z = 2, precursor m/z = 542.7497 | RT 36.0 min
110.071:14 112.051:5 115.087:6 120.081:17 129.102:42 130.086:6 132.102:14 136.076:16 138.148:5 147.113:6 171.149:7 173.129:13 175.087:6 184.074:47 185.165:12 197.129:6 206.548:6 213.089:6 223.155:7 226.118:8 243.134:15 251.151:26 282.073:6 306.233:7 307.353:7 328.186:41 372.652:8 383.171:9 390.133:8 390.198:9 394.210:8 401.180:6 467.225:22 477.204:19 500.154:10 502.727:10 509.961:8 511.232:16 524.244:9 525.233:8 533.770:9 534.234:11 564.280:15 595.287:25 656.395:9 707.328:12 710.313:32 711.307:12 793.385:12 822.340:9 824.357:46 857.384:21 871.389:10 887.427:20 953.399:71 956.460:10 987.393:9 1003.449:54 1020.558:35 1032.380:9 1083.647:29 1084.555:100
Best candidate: HLTDQDNEI (99%)
Mods: none
Chemical formula: C44H69N13O19
Bonds covered: 6 of 8
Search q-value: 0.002
Residues the ladder does not order: H1-L2, T3-D4
Peak annotations: 110.071 (imm(H)) | 132.102 (y1) | 223.155 (a2) | 243.134 (y2-H2O) | 251.151 (b2) | 467.225 (b4) | 477.204 (b8(2+)) | 534.234 (parent-NH3(2+)) | 595.287 (b5) | 710.313 (b6) | 824.357 (b7) | 953.399 (b8)

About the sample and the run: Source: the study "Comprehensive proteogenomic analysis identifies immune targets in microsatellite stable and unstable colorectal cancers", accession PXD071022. This one is from Homo sapiens. Conditions of this sample: material: primary tumor tissue (colon); clinical group: gastrointestinal stromal tumor; extract: HLA class I peptides (W6/32 immunoprecipitation). The peptides went into the measurement without being digested by a protease. MS/MS acquired on Orbitrap Ascend.